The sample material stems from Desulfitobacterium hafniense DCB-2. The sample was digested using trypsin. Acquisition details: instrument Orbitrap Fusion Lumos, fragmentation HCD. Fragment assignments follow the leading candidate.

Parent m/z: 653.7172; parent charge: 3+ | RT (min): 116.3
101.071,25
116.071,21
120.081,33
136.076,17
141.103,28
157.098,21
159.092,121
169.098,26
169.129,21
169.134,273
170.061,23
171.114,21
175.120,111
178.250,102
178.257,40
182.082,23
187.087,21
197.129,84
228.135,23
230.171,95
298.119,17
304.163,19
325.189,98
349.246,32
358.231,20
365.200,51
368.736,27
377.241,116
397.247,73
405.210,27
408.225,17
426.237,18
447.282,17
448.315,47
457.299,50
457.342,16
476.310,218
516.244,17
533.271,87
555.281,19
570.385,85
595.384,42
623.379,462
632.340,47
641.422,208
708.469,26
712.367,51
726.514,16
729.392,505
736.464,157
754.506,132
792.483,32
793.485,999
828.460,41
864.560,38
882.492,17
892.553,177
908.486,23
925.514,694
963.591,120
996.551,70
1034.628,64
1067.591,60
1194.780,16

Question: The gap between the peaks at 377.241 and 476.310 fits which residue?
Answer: A gap of 99.069 fits valine (V), residue mass 99.068.

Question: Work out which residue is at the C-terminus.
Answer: Arginine, R.

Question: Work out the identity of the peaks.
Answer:
mz,ion
175.120,y1 +R
304.163,y2 +E
405.210,y3 +T
533.271,y4 +Q
632.340,y5 +V
729.392,y6 +P
365.200,y6²⁺
828.460,y7 +V
925.514,y8 +P
996.551,y9 +A
1067.591,y10 +A
377.241,b1 +(+229.16)-F
476.310,b2 +V
623.379,b3 +F
736.464,b4 +I
793.485,b5 +G
892.553,b6 +V
963.591,b7 +A
1034.628,b8 +A
516.244,y4-NH3
712.367,y6-NH3
908.486,y8-NH3
349.246,a1
448.315,a2
595.384,a3
708.469,a4
864.560,a6
141.103,internal AP-CO
157.098,internal GV
169.098,internal AP
169.134,internal PV-CO
171.114,internal IG
197.129,internal PV
228.135,internal VQ
325.189,internal PVQ
426.237,internal PVQT
555.281,internal PVQTE
101.071,immonium Q
120.081,immonium F
230.171,tag ion

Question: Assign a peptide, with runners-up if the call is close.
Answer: (+229.16)-FVFIGVAAPVPVQTER - 0.99

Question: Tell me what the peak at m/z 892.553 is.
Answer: That peak, m/z 892.553, is b6: the first 6 residues (FVFIGV), charge 1+.